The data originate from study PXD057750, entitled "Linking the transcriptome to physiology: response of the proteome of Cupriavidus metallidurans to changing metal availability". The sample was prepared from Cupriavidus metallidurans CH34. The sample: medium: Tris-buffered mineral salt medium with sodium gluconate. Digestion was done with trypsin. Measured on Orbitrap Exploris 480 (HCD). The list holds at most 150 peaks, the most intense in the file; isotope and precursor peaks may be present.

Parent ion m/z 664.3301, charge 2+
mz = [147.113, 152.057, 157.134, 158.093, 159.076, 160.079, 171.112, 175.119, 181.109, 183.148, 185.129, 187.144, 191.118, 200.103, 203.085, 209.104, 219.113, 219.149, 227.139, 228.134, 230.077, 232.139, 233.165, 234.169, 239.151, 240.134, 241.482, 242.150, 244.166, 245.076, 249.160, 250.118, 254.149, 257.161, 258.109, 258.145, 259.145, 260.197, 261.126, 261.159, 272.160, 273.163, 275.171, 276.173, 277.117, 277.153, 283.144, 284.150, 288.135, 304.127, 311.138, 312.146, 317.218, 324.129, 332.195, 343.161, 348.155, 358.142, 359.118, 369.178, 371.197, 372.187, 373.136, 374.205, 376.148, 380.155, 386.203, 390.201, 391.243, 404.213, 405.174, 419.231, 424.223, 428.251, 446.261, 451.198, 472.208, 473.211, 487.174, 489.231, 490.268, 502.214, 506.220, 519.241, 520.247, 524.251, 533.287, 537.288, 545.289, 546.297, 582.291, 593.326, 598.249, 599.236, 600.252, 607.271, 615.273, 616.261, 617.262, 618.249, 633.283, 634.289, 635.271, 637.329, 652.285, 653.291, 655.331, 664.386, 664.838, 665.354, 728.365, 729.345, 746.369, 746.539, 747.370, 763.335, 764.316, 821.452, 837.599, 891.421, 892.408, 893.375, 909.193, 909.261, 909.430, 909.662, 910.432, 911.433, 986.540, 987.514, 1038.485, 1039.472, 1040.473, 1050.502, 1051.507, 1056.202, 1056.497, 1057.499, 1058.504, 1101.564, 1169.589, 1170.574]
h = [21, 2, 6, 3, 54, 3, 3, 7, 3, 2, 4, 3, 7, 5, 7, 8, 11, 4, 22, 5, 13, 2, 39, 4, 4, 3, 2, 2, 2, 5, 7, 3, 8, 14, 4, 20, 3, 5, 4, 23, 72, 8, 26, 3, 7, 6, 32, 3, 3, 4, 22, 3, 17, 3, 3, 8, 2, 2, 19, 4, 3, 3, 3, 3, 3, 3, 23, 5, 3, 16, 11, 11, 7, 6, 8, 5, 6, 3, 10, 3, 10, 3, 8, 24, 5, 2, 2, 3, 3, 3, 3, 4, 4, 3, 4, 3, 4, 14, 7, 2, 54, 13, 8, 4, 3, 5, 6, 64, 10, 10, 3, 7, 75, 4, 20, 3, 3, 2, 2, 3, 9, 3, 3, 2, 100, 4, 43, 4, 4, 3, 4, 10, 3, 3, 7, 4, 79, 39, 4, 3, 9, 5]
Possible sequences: {"SAIFYLNDEQK": "99%"}
Modifications: none; Molecular formula: C60H90N14O20; Calculated monoisotopic mass: 1326.6456 Da; Share of listed intensity explained: 71%; Bond coverage: 9 of 10; Source protein: Peptide methionine sulfoxide reductase MsrA (msrA, Q1LEK7); Organism: Cupriavidus metallidurans; Measured neutral mass: 1326.646 Da; Order not fixed by the main ion series: S1-A2
Explained peaks:
147.113 y1
157.134 internal AI-CO
159.076 b2
160.079 b2 isotope
185.129 internal AI
228.134 internal LN
230.077 internal ND
233.165 internal IF-CO
234.169 internal IF-CO isotope
244.166 a3
245.076 internal DE
249.160 internal YL-CO
254.149 b3-H2O
257.161 y2-H2O
258.109 internal EQ
258.145 y2-NH3
261.159 internal IF
272.160 b3
273.163 b3 isotope
275.171 y2
276.173 y2 isotope
277.153 internal YL
283.144 internal FY-CO
284.150 internal FY-CO isotope
311.138 internal FY
332.195 internal AIF
343.161 internal LND
359.118 internal NDE
373.136 internal DEQ
386.203 y3-H2O
404.213 y3
419.231 b4
424.223 internal IFY
487.174 internal NDEQ
502.214 y4-NH3
506.220 internal YLND
519.241 y4
520.247 y4 isotope
582.291 b5
615.273 y5-H2O
616.261 y5-NH3
617.262 y5-NH3 isotope
633.283 y5
634.289 y5 isotope
655.331 precursor-H2O^2+
729.345 y6-NH3
746.369 y6
747.370 y6 isotope
891.421 y7-H2O
892.408 y7-NH3
909.430 y7
910.432 y7 isotope
911.433 y7 2nd isotope
1038.485 y8-H2O
1039.472 y8-NH3
1040.473 y8-NH3 isotope
1056.497 y8
1057.499 y8 isotope
1058.504 y8 2nd isotope
1169.589 y9